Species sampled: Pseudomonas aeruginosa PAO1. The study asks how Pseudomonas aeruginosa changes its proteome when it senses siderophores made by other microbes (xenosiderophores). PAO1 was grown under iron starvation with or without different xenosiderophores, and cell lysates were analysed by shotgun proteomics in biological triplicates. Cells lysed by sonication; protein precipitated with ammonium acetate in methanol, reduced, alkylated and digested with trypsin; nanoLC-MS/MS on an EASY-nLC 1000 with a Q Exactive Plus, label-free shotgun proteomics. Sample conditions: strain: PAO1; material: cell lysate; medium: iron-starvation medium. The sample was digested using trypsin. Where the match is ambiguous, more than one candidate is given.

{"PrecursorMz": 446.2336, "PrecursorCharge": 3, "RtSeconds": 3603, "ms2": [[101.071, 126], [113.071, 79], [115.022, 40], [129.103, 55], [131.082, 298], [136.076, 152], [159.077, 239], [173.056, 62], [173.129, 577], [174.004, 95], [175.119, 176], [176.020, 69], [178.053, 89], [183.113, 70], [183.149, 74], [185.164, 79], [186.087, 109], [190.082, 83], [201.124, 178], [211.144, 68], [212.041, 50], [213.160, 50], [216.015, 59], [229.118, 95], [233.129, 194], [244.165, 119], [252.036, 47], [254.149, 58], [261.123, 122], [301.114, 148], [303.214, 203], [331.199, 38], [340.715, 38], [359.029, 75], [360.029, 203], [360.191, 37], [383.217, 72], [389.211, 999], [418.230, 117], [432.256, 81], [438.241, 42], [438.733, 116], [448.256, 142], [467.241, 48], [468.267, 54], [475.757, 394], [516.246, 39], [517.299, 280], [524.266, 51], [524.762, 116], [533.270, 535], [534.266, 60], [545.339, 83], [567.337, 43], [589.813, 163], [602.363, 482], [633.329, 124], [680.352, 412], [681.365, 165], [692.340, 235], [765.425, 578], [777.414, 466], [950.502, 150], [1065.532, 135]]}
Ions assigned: y1 (175.119), y2 (303.214), y3 (432.256), y4 (545.339), y5 (602.363), y6 (765.425), y6++ (383.217), y8 (950.502), y8++ (475.757), y9 (1065.532), y9++ (533.270), y10++ (589.813), y11++ (633.329), b2 (159.077), y7-H2O++ (438.241), y7-NH3++ (438.733), y8-NH3++ (467.241), y9-H2O++ (524.266), y9-NH3++ (524.762), b3-H2O (254.149), a2 (131.082), a3 (244.165), int. DG (173.056), int. SL-CO (173.129), int. SL-H2O (183.113), int. GQ (186.087), int. SL (201.124), int. LD (229.118), int. DGQ (301.114), imm(Q) (101.071), imm(Y) (136.076)
Rank 1: ASLDGQYGLEKR
ID confidence: 99%
Other possibilities: nothing close
Mods: none; Elemental formula: C57H93N17O20; Mass error: +0.5 ppm; Intensity explained: 55%; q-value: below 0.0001; Protein's organism: Pseudomonas aeruginosa; Residues the ladder does not order: G5-Q6